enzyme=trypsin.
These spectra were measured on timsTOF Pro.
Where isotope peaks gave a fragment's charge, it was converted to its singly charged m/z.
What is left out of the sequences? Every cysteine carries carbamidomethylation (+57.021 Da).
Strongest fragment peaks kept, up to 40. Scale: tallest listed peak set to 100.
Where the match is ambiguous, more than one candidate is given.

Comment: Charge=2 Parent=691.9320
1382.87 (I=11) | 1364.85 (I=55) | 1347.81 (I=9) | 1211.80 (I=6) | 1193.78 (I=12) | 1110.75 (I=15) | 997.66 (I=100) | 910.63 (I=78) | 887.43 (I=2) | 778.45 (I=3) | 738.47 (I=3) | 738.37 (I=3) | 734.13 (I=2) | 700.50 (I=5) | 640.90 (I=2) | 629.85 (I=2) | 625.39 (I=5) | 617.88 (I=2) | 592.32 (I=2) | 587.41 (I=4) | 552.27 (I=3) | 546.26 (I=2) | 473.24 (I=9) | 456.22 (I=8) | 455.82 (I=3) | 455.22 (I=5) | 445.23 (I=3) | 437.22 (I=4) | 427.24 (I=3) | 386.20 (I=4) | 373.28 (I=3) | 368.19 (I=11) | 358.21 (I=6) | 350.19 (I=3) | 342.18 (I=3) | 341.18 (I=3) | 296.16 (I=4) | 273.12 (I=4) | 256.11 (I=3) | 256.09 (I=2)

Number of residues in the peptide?
Residues: 12.

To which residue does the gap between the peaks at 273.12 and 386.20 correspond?
A residue mass of 113.08, that of leucine or isoleucine (L/I), matches the observed gap of 113.08.

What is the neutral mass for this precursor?
1381.849 Da, i.e. (m/z − 1.00728) × 2.

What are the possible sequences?
GNTISPIIK[hydroxyisobutyryl]LLK
Match probability: 0.90

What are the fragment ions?
y(8) = 997.66, y(7) = 910.63, y(9) = 1110.75, y(10)-H2O = 1193.78, b(4)-H2O = 368.19, prec = 1382.87, b(5) = 473.24, b(5)-NH3 = 456.22, y(10) = 1211.80, a(4) = 358.21, b(5)-H2O = 455.22, y(5) = 700.50, b(3) = 273.12, b(4) = 386.20, y(4) = 587.41, b(8)-H2O = 778.45, b(6)-H2O = 552.27, y(7)(2+) = 455.82, y(3) = 373.28

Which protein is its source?
Amidophosphoribosyltransferase (Ppat, Q8CIH9), residues 395 to 406.

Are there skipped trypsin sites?
The peptide contains none.

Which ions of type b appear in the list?
b3, b4 and b5.

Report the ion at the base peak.
The annotation at m/z 997.66 is y(8), which stands for the last 8 residues (SPIIKLLK), charge 1+.